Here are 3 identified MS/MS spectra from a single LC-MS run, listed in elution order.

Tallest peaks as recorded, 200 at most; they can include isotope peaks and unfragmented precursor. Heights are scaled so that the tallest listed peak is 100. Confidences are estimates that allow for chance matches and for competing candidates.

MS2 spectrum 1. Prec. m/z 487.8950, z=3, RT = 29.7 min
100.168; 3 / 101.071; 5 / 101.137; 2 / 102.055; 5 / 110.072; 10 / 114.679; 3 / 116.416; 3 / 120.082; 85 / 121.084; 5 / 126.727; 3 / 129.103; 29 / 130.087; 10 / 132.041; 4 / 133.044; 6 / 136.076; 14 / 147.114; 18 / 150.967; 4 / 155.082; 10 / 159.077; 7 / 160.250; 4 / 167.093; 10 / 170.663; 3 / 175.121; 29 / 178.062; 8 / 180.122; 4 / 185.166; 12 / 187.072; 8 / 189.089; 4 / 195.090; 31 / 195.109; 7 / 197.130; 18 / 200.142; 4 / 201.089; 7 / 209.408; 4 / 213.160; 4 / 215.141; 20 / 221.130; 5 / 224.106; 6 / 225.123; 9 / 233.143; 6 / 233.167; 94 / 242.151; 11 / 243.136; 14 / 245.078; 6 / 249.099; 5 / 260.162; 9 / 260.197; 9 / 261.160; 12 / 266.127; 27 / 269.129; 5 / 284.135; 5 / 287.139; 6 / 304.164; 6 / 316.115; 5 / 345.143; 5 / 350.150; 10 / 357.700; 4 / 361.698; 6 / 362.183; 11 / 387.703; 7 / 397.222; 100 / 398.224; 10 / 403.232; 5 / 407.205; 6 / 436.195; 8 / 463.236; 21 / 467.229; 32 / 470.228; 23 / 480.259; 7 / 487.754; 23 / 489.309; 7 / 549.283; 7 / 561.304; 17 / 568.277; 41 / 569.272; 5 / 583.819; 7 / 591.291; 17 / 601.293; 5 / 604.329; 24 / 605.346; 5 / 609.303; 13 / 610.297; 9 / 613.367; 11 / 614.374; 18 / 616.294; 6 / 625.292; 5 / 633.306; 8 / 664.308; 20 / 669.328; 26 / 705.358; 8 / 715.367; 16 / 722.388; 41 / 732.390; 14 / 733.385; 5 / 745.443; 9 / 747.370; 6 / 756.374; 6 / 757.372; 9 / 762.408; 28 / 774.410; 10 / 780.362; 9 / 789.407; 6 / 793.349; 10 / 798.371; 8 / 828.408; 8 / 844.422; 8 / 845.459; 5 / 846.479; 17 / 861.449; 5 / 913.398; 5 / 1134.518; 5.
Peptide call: GHPGSLDETTYER
Confidence: 99%
Calculated mass: 1460.6532 Da
Protein match: Frataxin, mitochondrial (FXN, Q16595)
Peptide ends: one end was not made by the enzyme
Fragment matches:
- imm. E, 102.055
- imm. H, 110.072
- imm. Y, 136.076
- a2, 167.093
- y1, 175.121
- b2, 195.090
- y2-NH3, 287.139
- y2, 304.164
- b5, 436.195
- y3, 467.229
- internal PGSLD, 470.228
- b6, 549.283
- y4, 568.277
- y11-H2O^2, 625.292
- b7, 664.308
- y5, 669.328
- y6-H2O, 780.362
- b8, 793.349
- y6, 798.371
- y7, 913.398

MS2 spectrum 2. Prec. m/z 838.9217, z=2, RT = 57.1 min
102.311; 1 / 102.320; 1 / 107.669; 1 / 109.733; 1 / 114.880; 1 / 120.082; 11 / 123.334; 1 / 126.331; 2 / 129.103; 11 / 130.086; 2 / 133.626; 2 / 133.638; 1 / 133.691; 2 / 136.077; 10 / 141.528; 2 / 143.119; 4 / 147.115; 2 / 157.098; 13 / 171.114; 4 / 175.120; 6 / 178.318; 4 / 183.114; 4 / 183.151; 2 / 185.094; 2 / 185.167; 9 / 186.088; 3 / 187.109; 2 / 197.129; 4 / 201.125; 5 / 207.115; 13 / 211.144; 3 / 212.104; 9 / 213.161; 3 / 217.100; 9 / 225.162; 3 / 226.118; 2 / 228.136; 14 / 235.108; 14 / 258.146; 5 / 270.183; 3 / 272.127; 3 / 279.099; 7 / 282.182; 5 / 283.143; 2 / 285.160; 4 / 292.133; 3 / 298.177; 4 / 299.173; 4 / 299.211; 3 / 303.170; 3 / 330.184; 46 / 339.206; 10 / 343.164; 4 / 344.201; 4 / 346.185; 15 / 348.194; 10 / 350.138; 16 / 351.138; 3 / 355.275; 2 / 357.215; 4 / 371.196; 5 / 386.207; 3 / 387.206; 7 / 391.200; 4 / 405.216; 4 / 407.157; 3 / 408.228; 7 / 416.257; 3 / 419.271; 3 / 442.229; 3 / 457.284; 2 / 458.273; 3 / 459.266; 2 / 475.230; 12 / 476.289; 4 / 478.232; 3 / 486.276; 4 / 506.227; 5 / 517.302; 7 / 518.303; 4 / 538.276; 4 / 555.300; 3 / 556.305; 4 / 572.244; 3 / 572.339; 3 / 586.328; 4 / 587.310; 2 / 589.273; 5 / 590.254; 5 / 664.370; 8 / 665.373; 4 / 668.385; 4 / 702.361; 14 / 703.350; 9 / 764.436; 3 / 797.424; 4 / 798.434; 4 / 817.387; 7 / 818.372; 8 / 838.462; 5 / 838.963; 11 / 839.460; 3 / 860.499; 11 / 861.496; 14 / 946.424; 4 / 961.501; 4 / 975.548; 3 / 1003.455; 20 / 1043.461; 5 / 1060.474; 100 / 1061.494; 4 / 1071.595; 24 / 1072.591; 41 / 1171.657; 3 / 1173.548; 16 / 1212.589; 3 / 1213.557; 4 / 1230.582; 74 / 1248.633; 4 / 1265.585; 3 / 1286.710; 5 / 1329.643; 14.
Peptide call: FSLVGIGGQ(deam)DLNEGNR
Confidence: 95%
Calculated mass: 1675.8166 Da
Protein match: Plastin-2 (LCP1, P13796)
Fragment matches:
- imm. F, 120.082
- internal VG-CO, 129.103
- internal GI-CO, 143.119
- internal VG, 157.098
- internal GI, 171.114
- y1, 175.120
- internal SL-H2O, 183.114
- internal LV-CO, 185.167
- internal SL, 201.125
- a2, 207.115
- internal LV, 213.161
- b2-H2O, 217.100
- internal LN, 228.136
- b2, 235.108
- internal LVG, 270.183
- internal GIGG, 285.160
- b3-H2O, 330.184
- internal DLN, 343.164
- y3, 346.185
- b3, 348.194
- internal SLVG, 357.215
- y4, 475.230
- b5-H2O, 486.276
- y5-NH3, 572.244
- y5, 589.273
- y6, 702.361
- y7, 817.387
- y8, 946.424
- y9, 1003.455
- y10-NH3, 1043.461
- y10, 1060.474
- y11, 1173.548
- y12-H2O, 1212.589
- y12-NH3, 1213.557
- y12, 1230.582
- y13, 1329.643

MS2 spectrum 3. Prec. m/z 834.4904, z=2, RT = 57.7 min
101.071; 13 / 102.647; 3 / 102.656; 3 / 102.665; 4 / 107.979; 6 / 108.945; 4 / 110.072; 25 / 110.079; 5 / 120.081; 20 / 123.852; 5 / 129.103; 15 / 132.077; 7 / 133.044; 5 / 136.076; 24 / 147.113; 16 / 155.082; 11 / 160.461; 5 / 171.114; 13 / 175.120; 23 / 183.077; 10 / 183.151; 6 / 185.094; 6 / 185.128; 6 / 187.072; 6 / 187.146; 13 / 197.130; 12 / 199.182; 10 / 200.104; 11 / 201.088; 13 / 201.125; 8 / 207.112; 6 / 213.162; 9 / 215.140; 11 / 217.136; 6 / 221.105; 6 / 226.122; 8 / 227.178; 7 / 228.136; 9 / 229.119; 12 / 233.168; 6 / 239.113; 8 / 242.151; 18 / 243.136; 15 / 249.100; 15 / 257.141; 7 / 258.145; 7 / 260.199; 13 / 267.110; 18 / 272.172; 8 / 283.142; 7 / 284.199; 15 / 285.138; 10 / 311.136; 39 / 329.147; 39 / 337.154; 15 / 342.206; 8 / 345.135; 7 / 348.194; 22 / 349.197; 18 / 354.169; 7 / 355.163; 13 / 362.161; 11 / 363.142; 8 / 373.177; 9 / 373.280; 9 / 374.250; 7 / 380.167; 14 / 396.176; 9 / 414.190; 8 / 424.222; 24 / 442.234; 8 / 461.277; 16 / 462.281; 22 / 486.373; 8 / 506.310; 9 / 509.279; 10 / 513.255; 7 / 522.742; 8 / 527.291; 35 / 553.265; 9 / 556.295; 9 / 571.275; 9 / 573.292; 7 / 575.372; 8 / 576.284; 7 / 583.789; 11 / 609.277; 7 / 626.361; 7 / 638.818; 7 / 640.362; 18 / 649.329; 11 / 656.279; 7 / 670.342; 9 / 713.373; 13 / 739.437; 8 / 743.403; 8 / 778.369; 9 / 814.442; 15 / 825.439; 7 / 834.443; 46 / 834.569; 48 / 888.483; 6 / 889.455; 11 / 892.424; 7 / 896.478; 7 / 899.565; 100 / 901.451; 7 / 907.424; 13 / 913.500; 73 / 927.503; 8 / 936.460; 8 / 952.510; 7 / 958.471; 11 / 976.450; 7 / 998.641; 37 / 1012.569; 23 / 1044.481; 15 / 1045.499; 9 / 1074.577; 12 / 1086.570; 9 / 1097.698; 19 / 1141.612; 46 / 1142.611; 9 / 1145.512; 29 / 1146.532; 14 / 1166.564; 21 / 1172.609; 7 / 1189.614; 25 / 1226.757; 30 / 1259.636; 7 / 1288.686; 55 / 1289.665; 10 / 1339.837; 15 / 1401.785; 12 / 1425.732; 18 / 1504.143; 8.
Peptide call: Q(deam)AQIEVVPSASALIIK
Confidence: 99%
Calculated mass: 1666.9505 Da
Protein match: Large ribosomal subunit protein uL11 (RPL12, P30050)
Fragment matches:
- imm. Q, 101.071
- y1-H2O, 129.103
- y1, 147.113
- b2-H2O, 183.077
- b2, 201.088
- y2, 260.199
- b3-H2O, 311.136
- b3, 329.147
- internal IEV, 342.206
- y3, 373.280
- b4-H2O, 424.222
- b4, 442.234
- y4, 486.373
- b5-H2O, 553.265
- b5, 571.275
- b6, 670.342
- y9, 899.565
- b9-NH3, 936.460
- y10, 998.641
- y11, 1097.698
- y12, 1226.757
- y13, 1339.837

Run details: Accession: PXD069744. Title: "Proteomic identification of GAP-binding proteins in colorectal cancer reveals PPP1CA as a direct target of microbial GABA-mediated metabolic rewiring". The material is from Homo sapiens. Sample details: strain: RKO; material: cell lysate; health: colorectal cancer; treatment: glyceraldehyde 3-phosphate. Digestion: trypsin. Peptides were fragmented with HCD and the spectra were recorded on Orbitrap Fusion Lumos.